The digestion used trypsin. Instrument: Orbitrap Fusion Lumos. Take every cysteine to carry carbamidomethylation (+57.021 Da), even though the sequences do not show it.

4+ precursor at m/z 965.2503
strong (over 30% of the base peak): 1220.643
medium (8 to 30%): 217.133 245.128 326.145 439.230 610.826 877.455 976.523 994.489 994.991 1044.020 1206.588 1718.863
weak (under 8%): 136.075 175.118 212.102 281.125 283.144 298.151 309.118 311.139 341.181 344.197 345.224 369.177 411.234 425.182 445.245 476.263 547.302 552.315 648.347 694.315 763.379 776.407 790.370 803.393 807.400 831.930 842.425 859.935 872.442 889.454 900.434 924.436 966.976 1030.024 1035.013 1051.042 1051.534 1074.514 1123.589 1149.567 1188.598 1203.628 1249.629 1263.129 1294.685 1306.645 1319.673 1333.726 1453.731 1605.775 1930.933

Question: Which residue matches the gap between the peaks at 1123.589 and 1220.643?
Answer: The spacing of 97.054 matches proline (P), whose residue mass is 97.053.

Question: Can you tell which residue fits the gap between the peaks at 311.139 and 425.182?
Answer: The gap amounts to 114.043; the matching residue is asparagine (N) at residue mass 114.043.

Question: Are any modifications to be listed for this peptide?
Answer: Yes; deamidation on N18.

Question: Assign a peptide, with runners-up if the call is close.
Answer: YFNPIGAHPTAHIGELPN[Deamidated]GVPNNLIPFVTQTAMGIR
Estimated confidence: 95%

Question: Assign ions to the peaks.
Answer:
- 136.075: imm(Y)
- 175.118: y1
- 212.102: NP internal
- 217.133: PF-28 internal
- 245.128: PF internal
- 283.144: a2
- 311.139: b2
- 326.145: PNN internal
- 344.197: PFV internal
- 345.224: y3
- 369.177: PN[Deamidated]GV internal
- 425.182: b3
- 439.230: y8^2
- 445.245: PFVT internal
- 476.263: y4
- 547.302: y5
- 552.315: PNNLI internal
- 610.826: y11^2
- 648.347: y6
- 763.379: b7
- 776.407: y7
- 803.393: b15^2
- 842.425: b24^3
- 859.935: b16^2
- 872.442: a8
- 877.455: y8
- 900.434: b8
- 976.523: y9
- 994.489: b19^2
- 994.991: b19^2 13C
- 1035.013: b20-18^2
- 1044.020: b20^2
- 1123.589: y10
- 1149.567: b22^2
- 1203.628: y11-17
- 1206.588: b23^2
- 1220.643: y11
- 1263.129: b24^2
- 1319.673: b25^2
- 1333.726: y12
- 1605.775: b15
- 1718.863: b16
- 1930.933: b18

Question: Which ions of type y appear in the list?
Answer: y1, y3, y4, y5, y6, y7, y8, y9, y10, y11 and y12.

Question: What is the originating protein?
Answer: UDP-glucose 4-epimerase (galE, A0A2D3LLG2), residues 182 to 217.

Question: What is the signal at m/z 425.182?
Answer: m/z 425.182, ion b3, the first 3 residues (YFN), charge 1+.